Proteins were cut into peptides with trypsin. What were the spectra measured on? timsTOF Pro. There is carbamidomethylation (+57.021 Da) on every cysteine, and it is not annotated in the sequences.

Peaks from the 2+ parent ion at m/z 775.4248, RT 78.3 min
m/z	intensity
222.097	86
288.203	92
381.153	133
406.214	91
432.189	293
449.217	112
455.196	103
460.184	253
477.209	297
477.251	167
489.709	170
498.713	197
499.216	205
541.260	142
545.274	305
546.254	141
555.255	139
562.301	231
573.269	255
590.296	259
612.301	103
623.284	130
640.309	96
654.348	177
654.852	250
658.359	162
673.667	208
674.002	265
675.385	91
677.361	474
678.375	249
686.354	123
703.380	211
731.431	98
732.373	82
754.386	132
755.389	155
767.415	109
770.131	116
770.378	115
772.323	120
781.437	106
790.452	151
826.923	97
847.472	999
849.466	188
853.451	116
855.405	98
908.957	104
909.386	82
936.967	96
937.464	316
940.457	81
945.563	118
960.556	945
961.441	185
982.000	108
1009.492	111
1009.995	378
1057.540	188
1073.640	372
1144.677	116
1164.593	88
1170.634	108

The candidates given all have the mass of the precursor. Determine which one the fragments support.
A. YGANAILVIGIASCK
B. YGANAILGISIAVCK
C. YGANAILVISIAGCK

Select B (YGANAILGISIAVCK). Match counts for b and y ions: 7 for A, 11 for B and 7 for C.

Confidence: secure
Annotation: y3 406.21; y4 477.25; y6 677.36; y7 790.45; y8 847.47; y9 960.56; y10 1073.64; y11 1144.68; b5 477.21; b6 590.30; b7 703.38; b5-NH3 460.18; b6-NH3 573.27; b7-NH3 686.35; a5 449.22; a6 562.30; a7 675.39